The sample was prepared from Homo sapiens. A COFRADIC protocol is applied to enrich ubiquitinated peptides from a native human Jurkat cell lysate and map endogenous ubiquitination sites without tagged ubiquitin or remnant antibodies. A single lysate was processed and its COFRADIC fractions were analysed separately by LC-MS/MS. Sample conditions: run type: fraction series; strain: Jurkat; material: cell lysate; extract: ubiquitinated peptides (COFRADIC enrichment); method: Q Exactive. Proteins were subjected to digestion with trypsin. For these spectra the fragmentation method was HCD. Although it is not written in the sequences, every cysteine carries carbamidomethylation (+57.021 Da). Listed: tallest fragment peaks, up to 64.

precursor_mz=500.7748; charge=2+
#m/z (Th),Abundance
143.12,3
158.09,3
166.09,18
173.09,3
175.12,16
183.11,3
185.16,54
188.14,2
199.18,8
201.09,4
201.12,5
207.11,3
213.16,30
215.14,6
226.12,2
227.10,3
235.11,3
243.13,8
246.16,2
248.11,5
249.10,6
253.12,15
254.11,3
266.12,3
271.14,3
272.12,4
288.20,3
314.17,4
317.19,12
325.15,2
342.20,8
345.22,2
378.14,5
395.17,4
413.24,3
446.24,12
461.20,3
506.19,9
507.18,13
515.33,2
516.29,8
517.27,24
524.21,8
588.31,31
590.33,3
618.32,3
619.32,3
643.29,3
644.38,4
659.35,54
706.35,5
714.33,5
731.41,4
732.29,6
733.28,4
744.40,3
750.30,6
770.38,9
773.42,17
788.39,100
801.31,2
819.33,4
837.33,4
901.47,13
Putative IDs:
  VLEAAAQ(deam)AAR | 99%
Modified residues: deamidation on Q7; Chemical formula: C42H73N13O15; Calculated mass: 999.5349 Da; Intensity explained: 65%; From protein: Exosome complex component RRP41 (EXOSC4, Q9NPD3); Taxon: Homo sapiens; Observed mass: 999.535 Da
Identified fragments: 175.12: y1+, 246.16: y2+, 317.19: y3+, 446.24: y4+, 517.27: y5+, 588.31: y6+, 659.35: y7+, 788.39: y8+, 901.47: y9+, 213.16: b2+, 342.20: b3+, 413.24: b4+, 158.09: y1-NH3+, 770.38: y8-H2O+, 185.16: a2+, 173.09: int. EA-CO, 201.09: int. EA, 215.14: int. LE-CO, 243.13: int. LE, 254.11: int. EAA-H2O, 272.12: int. EAA, 314.17: int. LEA